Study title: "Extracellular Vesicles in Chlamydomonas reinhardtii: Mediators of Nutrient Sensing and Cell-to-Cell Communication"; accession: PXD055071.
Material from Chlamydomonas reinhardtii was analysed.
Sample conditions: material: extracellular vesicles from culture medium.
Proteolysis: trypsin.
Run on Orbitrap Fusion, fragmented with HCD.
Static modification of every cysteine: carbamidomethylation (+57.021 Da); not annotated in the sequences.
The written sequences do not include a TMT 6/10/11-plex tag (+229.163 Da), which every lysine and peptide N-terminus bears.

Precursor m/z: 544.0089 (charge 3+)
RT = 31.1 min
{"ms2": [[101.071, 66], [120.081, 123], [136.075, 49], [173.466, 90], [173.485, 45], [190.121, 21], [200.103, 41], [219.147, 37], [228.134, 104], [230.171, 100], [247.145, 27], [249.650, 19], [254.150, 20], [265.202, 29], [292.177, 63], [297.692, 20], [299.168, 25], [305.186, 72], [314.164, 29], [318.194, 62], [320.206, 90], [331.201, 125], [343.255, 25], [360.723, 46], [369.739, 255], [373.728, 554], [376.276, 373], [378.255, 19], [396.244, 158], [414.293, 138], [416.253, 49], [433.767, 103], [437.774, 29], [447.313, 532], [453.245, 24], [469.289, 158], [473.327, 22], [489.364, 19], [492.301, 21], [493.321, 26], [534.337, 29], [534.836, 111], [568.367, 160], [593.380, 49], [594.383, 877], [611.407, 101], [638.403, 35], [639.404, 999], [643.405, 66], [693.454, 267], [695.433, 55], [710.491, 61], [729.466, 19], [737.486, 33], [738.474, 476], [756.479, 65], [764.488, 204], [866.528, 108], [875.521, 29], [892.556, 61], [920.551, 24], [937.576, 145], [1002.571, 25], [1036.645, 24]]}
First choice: LAPGAVQAVFAK, almost certain, 99%
Modified residues: only the fixed ones; Elemental formula: C71[13C]8H130N16[15N]2O18; Mass error: +1.8 ppm; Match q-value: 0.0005; Neutral mass: 1629.005 Da; Residues the ladder does not order: P3-G4
Fragment ions: {"376.276": "y1", "447.313": "y2", "594.383": "y3", "297.692": "y3(2+)", "693.454": "y4", "764.488": "y5", "892.556": "y6", "343.255": "b1", "414.293": "b2", "568.367": "b4", "639.404": "b5", "738.474": "b6", "866.528": "b7", "937.576": "b8", "1036.645": "b9", "875.521": "y6-NH3", "920.551": "b8-NH3", "611.407": "a5", "200.103": "int QA", "219.147": "int VF-CO", "228.134": "int VQ", "247.145": "int VF", "453.245": "int PGAVQ", "101.071": "immonium Q", "120.081": "immonium F", "230.171": "cleaved tag"}